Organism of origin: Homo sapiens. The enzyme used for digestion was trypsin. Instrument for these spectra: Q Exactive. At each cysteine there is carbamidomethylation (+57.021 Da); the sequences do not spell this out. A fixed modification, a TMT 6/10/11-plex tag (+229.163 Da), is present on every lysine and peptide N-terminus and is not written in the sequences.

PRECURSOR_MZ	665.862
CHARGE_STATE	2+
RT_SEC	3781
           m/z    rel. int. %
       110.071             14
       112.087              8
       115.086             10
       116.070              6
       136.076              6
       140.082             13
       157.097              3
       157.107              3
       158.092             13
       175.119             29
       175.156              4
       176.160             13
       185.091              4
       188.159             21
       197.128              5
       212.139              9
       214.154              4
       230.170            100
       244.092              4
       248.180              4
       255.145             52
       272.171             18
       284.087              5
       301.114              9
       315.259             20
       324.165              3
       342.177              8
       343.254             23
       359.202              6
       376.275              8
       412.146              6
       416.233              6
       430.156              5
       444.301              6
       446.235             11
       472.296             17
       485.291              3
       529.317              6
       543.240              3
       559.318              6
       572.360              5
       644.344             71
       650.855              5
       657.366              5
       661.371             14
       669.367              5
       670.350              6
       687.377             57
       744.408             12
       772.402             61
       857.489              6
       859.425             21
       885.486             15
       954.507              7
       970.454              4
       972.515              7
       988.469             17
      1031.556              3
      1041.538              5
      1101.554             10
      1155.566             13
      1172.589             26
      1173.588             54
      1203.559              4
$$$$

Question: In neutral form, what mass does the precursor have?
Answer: Evaluating 2 × (m/z − 1.00728) gives 1329.709 Da.

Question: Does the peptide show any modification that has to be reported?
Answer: No, there is none to report.

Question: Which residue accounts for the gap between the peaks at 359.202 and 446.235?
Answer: With a residue mass of 87.032, serine (S) matches the gap of 87.033.

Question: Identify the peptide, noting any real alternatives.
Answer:
1. LEGDQISSPR (99%)

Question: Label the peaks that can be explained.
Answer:
mz,ion
175.12,y1
272.17,y2
359.20,y3
446.24,y4
559.32,y5
687.38,y6
859.43,y8
988.47,y9
343.25,b1
472.30,b2
529.32,b3
644.34,b4
772.40,b5
885.49,b6
972.52,b7
157.11,y1-H2O
158.09,y1-NH3
255.15,y2-NH3
342.18,y3-NH3
669.37,y6-H2O
670.35,y6-NH3
970.45,y9-H2O
954.51,b7-H2O
1041.54,b8-H2O
315.26,a1
444.30,a2
744.41,a5
857.49,a6
157.10,int(SP-CO)
185.09,int(SP)
244.09,int(DQ)
301.11,int(GDQ)
430.16,int(EGDQ)
112.09,R-NH3 immonium
230.17,cleaved tag

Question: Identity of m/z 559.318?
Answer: The peak at m/z 559.318 is assigned to y5, which represents the last 5 residues (ISSPR), charge 1+.